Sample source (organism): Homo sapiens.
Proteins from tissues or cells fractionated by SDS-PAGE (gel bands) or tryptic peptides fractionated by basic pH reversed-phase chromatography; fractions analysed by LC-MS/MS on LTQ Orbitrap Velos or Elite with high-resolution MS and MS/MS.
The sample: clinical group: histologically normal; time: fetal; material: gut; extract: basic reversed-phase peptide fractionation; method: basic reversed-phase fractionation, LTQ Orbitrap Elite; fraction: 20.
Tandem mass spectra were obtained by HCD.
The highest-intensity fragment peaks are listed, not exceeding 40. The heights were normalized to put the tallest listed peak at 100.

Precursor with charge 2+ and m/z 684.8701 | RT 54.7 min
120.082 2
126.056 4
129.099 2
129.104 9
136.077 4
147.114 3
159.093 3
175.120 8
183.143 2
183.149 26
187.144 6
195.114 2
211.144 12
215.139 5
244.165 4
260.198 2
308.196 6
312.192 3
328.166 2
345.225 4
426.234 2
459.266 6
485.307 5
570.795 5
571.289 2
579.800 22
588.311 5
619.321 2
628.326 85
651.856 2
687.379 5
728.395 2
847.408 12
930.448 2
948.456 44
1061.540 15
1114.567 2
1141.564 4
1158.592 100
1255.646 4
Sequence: IPPITC[Carbamidomethyl]VQ[Deamidated]NGLR (prob. 65%); IPPITC[Carbamidomethyl]VQN[Deamidated]GLR (prob. 30%)
Positional isomers that this scan does not fully resolve.
Protein match: Collagen alpha-1(I) chain (COL1A1, P02452); Location: 35-46; Observed mass: 1367.726 Da
Assignments, taking the likeliest candidate: [(175.120, "y(1) +R"), (345.225, "y(3) +GL"), (459.266, "y(4) +N"), (588.311, "y(5) +Q[Deamidated]"), (687.379, "y(6) +V"), (847.408, "y(7) +C[Carbamidomethyl]"), (948.456, "y(8) +T"), (1061.540, "y(9) +I"), (1158.592, "y(10) +P"), (579.800, "y(10)^2"), (1255.646, "y(11) +P"), (628.326, "y(11)^2"), (211.144, "b(2) +IP"), (308.196, "b(3) +P"), (571.289, "y(5)-17"), (930.448, "y(8)-18"), (1141.564, "y(10)-17"), (570.795, "y(10)-18^2"), (619.321, "y(11)-18^2"), (183.149, "a(2)"), (187.144, "int(IT-28)"), (195.114, "int(PP)"), (215.139, "int(IT)"), (312.192, "int(PIT)")]